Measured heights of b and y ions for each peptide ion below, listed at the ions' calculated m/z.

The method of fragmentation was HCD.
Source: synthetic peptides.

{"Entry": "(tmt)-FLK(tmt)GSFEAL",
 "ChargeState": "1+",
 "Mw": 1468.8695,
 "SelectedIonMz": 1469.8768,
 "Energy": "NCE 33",
 "m_z": [377.2386,490.3227,847.5806,904.6021,980.5614,991.6341,1093.6455,1138.7025,1267.7451,1338.7822],
 "i": [28,28,100,36,34,36,32,34,83,44],
 "ion": ["b1","b2","b3","b4","y7","b5","y8","b6","b7","b8"]}

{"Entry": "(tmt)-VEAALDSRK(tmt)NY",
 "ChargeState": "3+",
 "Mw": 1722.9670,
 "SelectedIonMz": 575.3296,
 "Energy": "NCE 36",
 "m_z": [182.0812,329.2386,448.7612,458.2812,506.2747,529.3184,536.3034,600.3555,633.8538,653.3820,698.3751,713.4395,828.4664],
 "i": [1,9,100,12,1,12,1,18,2,4,3,4,26],
 "ion": ["y1","b1","y5²⁺","b2","y6²⁺","b3","b8²⁺","b4","y9²⁺","y3","y10²⁺","b5","b6"]}

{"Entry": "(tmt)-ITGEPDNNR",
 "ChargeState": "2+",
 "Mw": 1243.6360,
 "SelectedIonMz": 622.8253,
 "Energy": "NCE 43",
 "m_z": [175.1190,289.1619,343.2543,403.2048,444.3019,501.3234,518.2318,615.2845,630.3660,727.4188,744.3271,801.3486,842.4457,902.3962,956.4886],
 "i": [41,9,40,100,16,21,3,45,52,1,2,6,14,14,2],
 "ion": ["y1","y2","b1","y3","b2","b3","y4","y5","b4","b5","y6","y7","b6","y8","b7"]}

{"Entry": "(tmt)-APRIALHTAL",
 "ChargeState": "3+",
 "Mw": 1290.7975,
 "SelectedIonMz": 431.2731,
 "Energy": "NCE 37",
 "m_z": [132.1019,203.1390,277.6842,301.2073,334.2263,369.7448,426.2869,494.8163,545.3401,580.8587,738.4824,851.5665],
 "i": [8,6,5,7,2,19,100,35,2,1,2,5],
 "ion": ["y1","y2","b3²⁺","b1","b4²⁺","b5²⁺","b6²⁺","b7²⁺","b8²⁺","b9²⁺","b5","b6"]}

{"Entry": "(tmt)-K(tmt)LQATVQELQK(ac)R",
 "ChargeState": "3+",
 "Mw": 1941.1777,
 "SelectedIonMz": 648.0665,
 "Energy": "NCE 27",
 "m_z": [175.1190,294.2177,345.2245,350.7597,414.7890,422.2378,450.3076,473.2831,500.8314,550.3656,586.3671,614.3949,678.9162,715.4097,735.4583,799.4875,843.4683,884.5403,942.5367,1043.5844,1114.6215,1242.6801,1355.7642],
 "i": [35,17,7,26,74,6,55,11,76,76,44,54,100,28,41,53,52,21,26,22,16,6,9],
 "ion": ["y1","b1²⁺","y2","b2²⁺","b3²⁺","y6²⁺","b4²⁺","y3","b5²⁺","b6²⁺","y4","b7²⁺","b8²⁺","y5","b9²⁺","b10²⁺","y6","b11²⁺","y7","y8","y9","y10","y11"]}

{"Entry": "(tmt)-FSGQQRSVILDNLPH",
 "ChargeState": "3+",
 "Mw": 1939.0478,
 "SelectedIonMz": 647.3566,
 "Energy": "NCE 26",
 "m_z": [156.0768,253.1295,366.2136,377.2386,467.2588,480.2565,560.3090,616.8511,673.3931,708.3675,730.9066,787.9280,844.4701,892.9965],
 "i": [14,100,2,1,2,9,3,7,5,1,30,49,74,2],
 "ion": ["y1","y2","y3","b1","b6²⁺","y4","b8²⁺","b9²⁺","b10²⁺","y6","b11²⁺","b12²⁺","b13²⁺","b14²⁺"]}

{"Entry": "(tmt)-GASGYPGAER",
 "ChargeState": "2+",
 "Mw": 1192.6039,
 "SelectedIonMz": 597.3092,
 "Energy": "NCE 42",
 "m_z": [175.1190,287.1917,304.1616,358.2288,375.1987,445.2608,502.2823,529.2729,665.3456,692.3362,749.3577,762.3984,819.4199,836.3897,890.4570,907.4268],
 "i": [95,21,6,19,4,18,92,35,100,5,12,3,29,15,8,7],
 "ion": ["y1","b1","y2","b2","y3","b3","b4","y5","b5","y6","y7","b6","b7","y8","b8","y9"]}

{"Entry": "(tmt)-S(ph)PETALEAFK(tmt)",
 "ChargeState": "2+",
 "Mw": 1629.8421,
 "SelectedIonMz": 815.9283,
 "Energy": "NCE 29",
 "m_z": [376.2757,397.1686,523.3442,594.3813,617.8477,623.2639,723.4238,795.3487,836.5079,907.5450,908.4328,1008.5927,1037.4753,1108.5125,1234.6881,1255.5809],
 "i": [33,100,15,27,4,11,17,2,13,13,2,12,6,4,63,2],
 "ion": ["y1","b1","y2","y3","y9²⁺","b3","y4","b5","y5","y6","b6","y7","b7","b8","y9","b9"]}